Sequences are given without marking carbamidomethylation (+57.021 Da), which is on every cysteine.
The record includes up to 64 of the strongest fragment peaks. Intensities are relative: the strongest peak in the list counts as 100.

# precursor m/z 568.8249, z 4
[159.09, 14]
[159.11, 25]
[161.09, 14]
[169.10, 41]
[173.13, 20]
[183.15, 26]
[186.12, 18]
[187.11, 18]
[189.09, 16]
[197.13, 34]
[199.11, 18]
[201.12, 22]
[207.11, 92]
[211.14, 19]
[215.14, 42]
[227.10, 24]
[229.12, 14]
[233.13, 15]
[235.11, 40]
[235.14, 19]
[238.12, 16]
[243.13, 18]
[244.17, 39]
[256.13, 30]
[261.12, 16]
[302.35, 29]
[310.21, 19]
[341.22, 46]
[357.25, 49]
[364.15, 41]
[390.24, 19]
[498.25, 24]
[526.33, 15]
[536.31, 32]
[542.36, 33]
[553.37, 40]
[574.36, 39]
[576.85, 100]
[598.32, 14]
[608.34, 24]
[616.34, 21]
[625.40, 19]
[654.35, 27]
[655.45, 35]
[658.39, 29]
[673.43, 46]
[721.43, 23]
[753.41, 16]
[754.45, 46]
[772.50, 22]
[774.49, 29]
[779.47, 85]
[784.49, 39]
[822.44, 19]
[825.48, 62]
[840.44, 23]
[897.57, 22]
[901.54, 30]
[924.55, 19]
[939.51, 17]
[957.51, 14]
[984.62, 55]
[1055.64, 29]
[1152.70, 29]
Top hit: EIVKDSVSVYPASIELGKPIK
Est. probability: 99%
Calculated mass: 2271.2726 Da; Precursor error: -0.9 ppm; Explained intensity: 33%; Cleavages seen: 10 of 20; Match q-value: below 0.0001; Measured neutral mass: 2271.270 Da
Assignments: 576.85 y11++; 984.62 y9; 357.25 y3; 215.14 a2; 784.49 y7; 655.45 y6; 542.36 y5; 256.13 internal-PAS; 1152.70 y11; 658.39 y12++; 1055.64 y10; 654.35 b6-H2O; 498.25 internal-PASIE; 840.44 b8-H2O; 897.57 y8; 243.13 b2; 939.51 b9-H2O; 753.41 b7-H2O; 238.12 internal-PAS-H2O; 957.51 b9

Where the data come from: Source organism: Giardia duodenalis assemblage B. The study tests how stable transfection with a plasmid expressing a foreign gene (E. coli glucuronidase A, GusA, with a puromycin resistance marker) changes the whole proteome of Giardia lamblia WBC6 trophozoites. Untransfected and GusA-transfected trophozoites were compared by label-free shotgun proteomics with three biological replicates each and three repeat injections. Trophozoite pellets lysed in 8 M urea, reduced, alkylated, acetone precipitated, trypsin digested; 500 ng injected in triplicate on EASY-nLC 1000 C18 60 min gradient, Q Exactive HF, top-15 data-dependent acquisition. Enzyme used for proteolysis: trypsin. Spectra were recorded on Q Exactive HF using HCD fragmentation.